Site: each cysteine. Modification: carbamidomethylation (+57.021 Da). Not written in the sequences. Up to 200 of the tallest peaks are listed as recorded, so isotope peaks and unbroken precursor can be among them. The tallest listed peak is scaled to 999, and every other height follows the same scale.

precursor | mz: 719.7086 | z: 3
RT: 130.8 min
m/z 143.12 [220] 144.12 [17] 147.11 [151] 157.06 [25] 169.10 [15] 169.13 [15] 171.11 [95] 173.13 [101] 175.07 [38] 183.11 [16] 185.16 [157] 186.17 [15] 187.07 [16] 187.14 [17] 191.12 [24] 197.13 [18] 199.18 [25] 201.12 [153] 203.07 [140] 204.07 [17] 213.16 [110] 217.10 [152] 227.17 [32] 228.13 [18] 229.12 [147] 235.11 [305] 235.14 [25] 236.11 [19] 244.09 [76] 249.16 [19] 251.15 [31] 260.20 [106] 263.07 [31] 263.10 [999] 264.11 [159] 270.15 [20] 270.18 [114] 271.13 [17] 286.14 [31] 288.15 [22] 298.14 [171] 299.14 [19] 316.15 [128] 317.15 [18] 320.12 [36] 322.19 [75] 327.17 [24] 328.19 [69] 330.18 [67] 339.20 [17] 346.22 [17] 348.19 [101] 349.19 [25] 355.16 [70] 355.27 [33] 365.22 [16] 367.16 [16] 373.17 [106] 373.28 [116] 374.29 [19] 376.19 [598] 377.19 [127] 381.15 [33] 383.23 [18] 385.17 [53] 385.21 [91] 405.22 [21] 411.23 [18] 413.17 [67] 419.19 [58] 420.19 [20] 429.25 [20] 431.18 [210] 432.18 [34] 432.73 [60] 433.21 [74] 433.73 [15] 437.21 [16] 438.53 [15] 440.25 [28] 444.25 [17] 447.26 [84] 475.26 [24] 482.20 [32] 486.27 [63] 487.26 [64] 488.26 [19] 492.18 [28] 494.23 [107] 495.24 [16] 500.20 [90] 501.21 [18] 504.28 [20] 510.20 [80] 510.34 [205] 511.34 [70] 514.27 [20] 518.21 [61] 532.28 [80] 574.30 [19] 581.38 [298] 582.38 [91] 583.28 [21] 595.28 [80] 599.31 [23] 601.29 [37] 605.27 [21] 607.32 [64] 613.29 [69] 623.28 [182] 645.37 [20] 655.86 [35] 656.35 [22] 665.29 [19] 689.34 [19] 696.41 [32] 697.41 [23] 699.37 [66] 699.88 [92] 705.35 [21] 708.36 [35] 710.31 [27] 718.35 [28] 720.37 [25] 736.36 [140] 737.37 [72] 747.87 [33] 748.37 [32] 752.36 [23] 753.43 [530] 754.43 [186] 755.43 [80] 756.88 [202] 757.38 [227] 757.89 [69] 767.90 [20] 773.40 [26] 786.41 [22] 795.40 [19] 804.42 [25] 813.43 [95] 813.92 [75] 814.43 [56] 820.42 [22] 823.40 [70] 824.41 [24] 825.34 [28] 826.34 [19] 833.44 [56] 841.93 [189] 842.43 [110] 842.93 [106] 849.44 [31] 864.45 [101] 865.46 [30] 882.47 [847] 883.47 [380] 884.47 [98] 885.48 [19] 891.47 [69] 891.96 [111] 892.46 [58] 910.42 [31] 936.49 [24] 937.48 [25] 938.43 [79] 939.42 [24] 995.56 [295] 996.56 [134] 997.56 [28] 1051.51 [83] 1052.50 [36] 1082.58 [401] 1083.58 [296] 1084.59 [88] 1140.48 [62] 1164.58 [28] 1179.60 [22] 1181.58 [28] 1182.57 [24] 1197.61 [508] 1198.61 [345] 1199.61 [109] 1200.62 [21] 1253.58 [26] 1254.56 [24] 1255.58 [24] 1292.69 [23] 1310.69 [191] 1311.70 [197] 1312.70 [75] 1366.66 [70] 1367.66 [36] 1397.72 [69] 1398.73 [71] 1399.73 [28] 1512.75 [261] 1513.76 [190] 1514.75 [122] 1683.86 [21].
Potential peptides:
1) FDIVGIN[+0.9840]SLDSIEGDAHLLK, firm, 99%
Mods: deamidation on N7; Explained intensity: 78%; Cleavages seen: 18 of 19; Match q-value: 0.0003; Species: Bdellovibrio bacteriovorus; Residues the ladder does not order: F1-D2
Fragment assignments: 147.11 is y1 +K; 260.20 is y2 +L; 373.28 is y3 +L; 187.14 is y3++; 510.34 is y4 +H; 581.38 is y5 +A; 696.41 is y6 +D; 753.43 is y7 +G; 882.47 is y8 +E; 995.56 is y9 +I; 1082.58 is y10 +S; 1197.61 is y11 +D; 599.31 is y11++; 1310.69 is y12 +L; 655.86 is y12++; 1397.72 is y13 +S; 699.37 is y13++; 1512.75 is y14 +N[+0.9840]; 756.88 is y14++; 813.43 is y15++ +I; 841.93 is y16++ +G; 891.47 is y17++ +V; 263.10 is b2 +FD; 376.19 is b3 +I; 475.26 is b4 +V; 532.28 is b5 +G; 355.27 is y3-H2O; 864.45 is y8-H2O; 432.73 is y8-H2O++; 1179.60 is y11-H2O; 1292.69 is y12-H2O; 747.87 is y14-H2O++; 804.42 is y15-H2O++; 514.27 is b5-H2O; 235.11 is a2; 348.19 is a3; 447.26 is a4; 504.28 is a5; 143.12 is internal GI-CO; 171.11 is internal GI; 173.13 is internal SL-CO; 175.07 is internal N[+0.9840]S-CO; 183.11 is internal SL-H2O; 185.16 is internal IV-CO; 187.07 is internal EG; 199.18 is internal LL-CO; 201.12 is internal SL; 203.07 is internal N[+0.9840]S; 213.16 is internal IV; 227.17 is internal LL; 229.12 is internal DI; 244.09 is internal GDA; 251.15 is internal HL; 270.18 is internal IVG; 286.14 is internal GIN[+0.9840]; 298.14 is internal IN[+0.9840]S-H2O; 316.15 is internal IN[+0.9840]S; 322.19 is internal AHL; 328.19 is internal DIV; 373.17 is internal GIN[+0.9840]S; 381.15 is internal GDAH; 385.21 is internal DIVG; 431.18 is internal N[+0.9840]SLD; 144.12 is internal GI-CO M+1; 186.17 is internal IV-CO M+1; 204.07 is internal N[+0.9840]S M+1; 236.11 is a2 M+1; 264.11 is b2 M+1; 299.14 is internal IN[+0.9840]S-H2O M+1; 317.15 is internal IN[+0.9840]S M+1; 349.19 is a3 M+1; 374.29 is y3 M+1; 377.19 is b3 M+1; 432.18 is internal N[+0.9840]SLD M+1; 511.34 is y4 M+1; 582.38 is y5 M+1; 656.35 is y12++ M+1; 697.41 is y6 M+1; 748.37 is y14-H2O++ M+1; 754.43 is y7 M+1; 755.43 is y7 M+2; 757.38 is y14++ M+1; 757.89 is y14++ M+2; 813.92 is y15++ M+1; 842.43 is y16++ M+1; 883.47 is y8 M+1; 884.47 is y8 M+2; 885.48 is y8 M+3; 891.96 is y17++ M+1; 892.46 is y17++ M+2; 996.56 is y9 M+1; 997.56 is y9 M+2; 1083.58 is y10 M+1; 1084.59 is y10 M+2; 1198.61 is y11 M+1; 1199.61 is y11 M+2; 1200.62 is y11 M+3; 1311.70 is y12 M+1; 1312.70 is y12 M+2; 1398.73 is y13 M+1; 1399.73 is y13 M+2; 1513.76 is y14 M+1; 1514.75 is y14 M+2

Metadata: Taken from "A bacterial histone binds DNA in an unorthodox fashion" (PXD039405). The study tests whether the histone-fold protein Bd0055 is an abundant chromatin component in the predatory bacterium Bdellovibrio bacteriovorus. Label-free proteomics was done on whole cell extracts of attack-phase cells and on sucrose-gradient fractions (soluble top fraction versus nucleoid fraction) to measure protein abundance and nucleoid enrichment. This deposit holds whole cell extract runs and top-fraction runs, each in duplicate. Digestion: trypsin. Ion dissociation was performed by HCD.